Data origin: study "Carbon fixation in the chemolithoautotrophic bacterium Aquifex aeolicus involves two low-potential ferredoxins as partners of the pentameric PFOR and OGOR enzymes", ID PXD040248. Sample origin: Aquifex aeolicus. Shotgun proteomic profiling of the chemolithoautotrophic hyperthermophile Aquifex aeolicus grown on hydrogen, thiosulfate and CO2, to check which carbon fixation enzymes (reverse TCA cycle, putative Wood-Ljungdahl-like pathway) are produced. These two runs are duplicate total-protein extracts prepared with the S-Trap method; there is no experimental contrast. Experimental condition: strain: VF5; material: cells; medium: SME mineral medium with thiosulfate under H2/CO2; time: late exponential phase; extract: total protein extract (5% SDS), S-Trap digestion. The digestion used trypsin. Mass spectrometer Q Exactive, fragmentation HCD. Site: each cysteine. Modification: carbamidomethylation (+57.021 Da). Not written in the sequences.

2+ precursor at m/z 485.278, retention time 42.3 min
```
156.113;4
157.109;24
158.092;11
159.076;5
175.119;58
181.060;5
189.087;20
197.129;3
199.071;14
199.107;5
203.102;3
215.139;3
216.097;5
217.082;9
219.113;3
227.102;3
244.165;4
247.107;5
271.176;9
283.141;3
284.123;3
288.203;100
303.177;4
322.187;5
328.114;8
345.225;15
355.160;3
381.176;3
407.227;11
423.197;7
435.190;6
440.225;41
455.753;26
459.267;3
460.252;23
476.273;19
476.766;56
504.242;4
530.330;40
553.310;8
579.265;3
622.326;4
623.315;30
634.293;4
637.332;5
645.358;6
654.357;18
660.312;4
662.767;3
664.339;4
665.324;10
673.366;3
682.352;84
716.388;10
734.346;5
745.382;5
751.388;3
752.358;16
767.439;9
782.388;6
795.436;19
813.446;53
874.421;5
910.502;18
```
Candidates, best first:
1. RPADLELR (99%)
Modifications: none; Molecular formula: C41H72N14O13; Monoisotopic mass: 968.5403 Da; Explained intensity: 66%; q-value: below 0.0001; Source protein: Twitching mobility protein (pilU, O67906); Location: 345-352; Neutral mass: 968.541 Da; Residues whose order the peaks leave open: none
Peak identities:
```
156.113;4 = none
157.109;24 = y1-H2O
158.092;11 = y1-NH3
159.076;5 = none
175.119;58 = y1
181.060;5 = none
189.087;20 = none
197.129;3 = none
199.071;14 = none
199.107;5 = none
203.102;3 = none
215.139;3 = none
216.097;5 = none
217.082;9 = none
219.113;3 = none
227.102;3 = none
244.165;4 = none
247.107;5 = none
271.176;9 = y2-NH3
283.141;3 = none
284.123;3 = int. PAD
288.203;100 = y2
303.177;4 = none
322.187;5 = none
328.114;8 = none
345.225;15 = none
355.160;3 = none
381.176;3 = none
407.227;11 = y7(2+)
423.197;7 = b4-NH3
435.190;6 = none
440.225;41 = b4
455.753;26 = none
459.267;3 = none
460.252;23 = none
476.273;19 = parent-H2O(2+)
476.766;56 = parent-NH3(2+)
504.242;4 = none
530.330;40 = y4
553.310;8 = b5
579.265;3 = none
622.326;4 = none
623.315;30 = none
634.293;4 = none
637.332;5 = none
645.358;6 = y5
654.357;18 = a6
660.312;4 = none
662.767;3 = none
664.339;4 = b6-H2O
665.324;10 = b6-NH3
673.366;3 = none
682.352;84 = b6
716.388;10 = y6
734.346;5 = none
745.382;5 = none
751.388;3 = none
752.358;16 = none
767.439;9 = a7
782.388;6 = none
795.436;19 = b7
813.446;53 = y7
874.421;5 = none
910.502;18 = none
```